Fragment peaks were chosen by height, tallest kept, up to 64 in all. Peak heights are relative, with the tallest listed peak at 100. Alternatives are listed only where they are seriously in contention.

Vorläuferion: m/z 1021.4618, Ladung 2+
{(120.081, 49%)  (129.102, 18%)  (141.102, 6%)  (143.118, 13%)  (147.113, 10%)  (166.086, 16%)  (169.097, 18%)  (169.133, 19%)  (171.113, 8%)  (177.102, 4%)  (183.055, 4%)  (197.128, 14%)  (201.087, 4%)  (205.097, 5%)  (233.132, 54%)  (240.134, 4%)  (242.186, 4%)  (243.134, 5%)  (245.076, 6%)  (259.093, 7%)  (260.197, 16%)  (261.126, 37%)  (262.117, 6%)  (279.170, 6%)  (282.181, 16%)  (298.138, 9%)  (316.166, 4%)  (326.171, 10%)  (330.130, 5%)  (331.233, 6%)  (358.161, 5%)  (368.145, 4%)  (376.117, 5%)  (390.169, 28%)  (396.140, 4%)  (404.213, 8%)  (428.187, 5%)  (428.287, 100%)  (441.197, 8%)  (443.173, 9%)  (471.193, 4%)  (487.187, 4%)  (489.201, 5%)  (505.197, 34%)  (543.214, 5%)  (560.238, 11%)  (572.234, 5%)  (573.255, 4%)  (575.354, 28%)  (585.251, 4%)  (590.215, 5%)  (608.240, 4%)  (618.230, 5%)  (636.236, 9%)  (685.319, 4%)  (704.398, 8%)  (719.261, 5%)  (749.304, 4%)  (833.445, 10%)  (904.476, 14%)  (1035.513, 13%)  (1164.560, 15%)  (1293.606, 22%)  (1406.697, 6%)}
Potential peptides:
  M[Oxidation]LEDMLEEMAEEFPALK (prob. 99%)
Mods: oxidation on M1
Monoisotopic mass: 2040.9094 Da
Precursor error: -0.2 ppm
Matched intensity: 79%
Backbone bonds with an ion: 15 of 16
Peaks accounted for:
{(120.081, 49%)(imm. F)  (129.102, 18%)(y1-H2O)  (141.102, 6%)(int(PA-CO))  (143.118, 13%)(?)  (147.113, 10%)(y1)  (166.086, 16%)(?)  (169.097, 18%)(int(PA))  (169.133, 19%)(?)  (171.113, 8%)(?)  (177.102, 4%)(?)  (183.055, 4%)(?)  (197.128, 14%)(b2-CH4SO)  (201.087, 4%)(int(AE))  (205.097, 5%)(?)  (233.132, 54%)(a2)  (240.134, 4%)(?)  (242.186, 4%)(y2-H2O)  (243.134, 5%)(int(LE))  (245.076, 6%)(int(ED))  (259.093, 7%)(int(EE))  (260.197, 16%)(y2)  (261.126, 37%)(b2)  (262.117, 6%)(?)  (279.170, 6%)(?)  (282.181, 16%)(int(PAL))  (298.138, 9%)(?)  (316.166, 4%)(int(FPA))  (326.171, 10%)(b3-CH4SO)  (330.130, 5%)(int(AEE))  (331.233, 6%)(y3)  (358.161, 5%)(int(LED))  (368.145, 4%)(?)  (376.117, 5%)(int(EDM))  (390.169, 28%)(b3)  (396.140, 4%)(?)  (404.213, 8%)(?)  (428.187, 5%)(?)  (428.287, 100%)(y4)  (441.197, 8%)(b4-CH4SO)  (443.173, 9%)(?)  (471.193, 4%)(?)  (487.187, 4%)(b4-H2O)  (489.201, 5%)(int(LEDM))  (505.197, 34%)(b4)  (543.214, 5%)(?)  (560.238, 11%)(?)  (572.234, 5%)(b5-CH4SO)  (573.255, 4%)(?)  (575.354, 28%)(y5)  (585.251, 4%)(?)  (590.215, 5%)(?)  (608.240, 4%)(a5)  (618.230, 5%)(b5-H2O)  (636.236, 9%)(b5)  (685.319, 4%)(b6-CH4SO)  (704.398, 8%)(y6)  (719.261, 5%)(?)  (749.304, 4%)(?)  (833.445, 10%)(y7)  (904.476, 14%)(y8)  (1035.513, 13%)(y9)  (1164.560, 15%)(y10)  (1293.606, 22%)(y11)  (1406.697, 6%)(y12)}

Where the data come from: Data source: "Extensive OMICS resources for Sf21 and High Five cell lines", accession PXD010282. Organisms in this study: Spodoptera frugiperda and Trichoplusia ni. Sample details: strain: Sf21; material: cells; extract: tryptic peptides, high pH reversed-phase prefractionated; method: MaxQuant Andromeda peak list, HCD FTMS. The peptides come from proteins digested with trypsin. Fragment m/z values are singly charged equivalents where a charge could be assigned, and as recorded otherwise.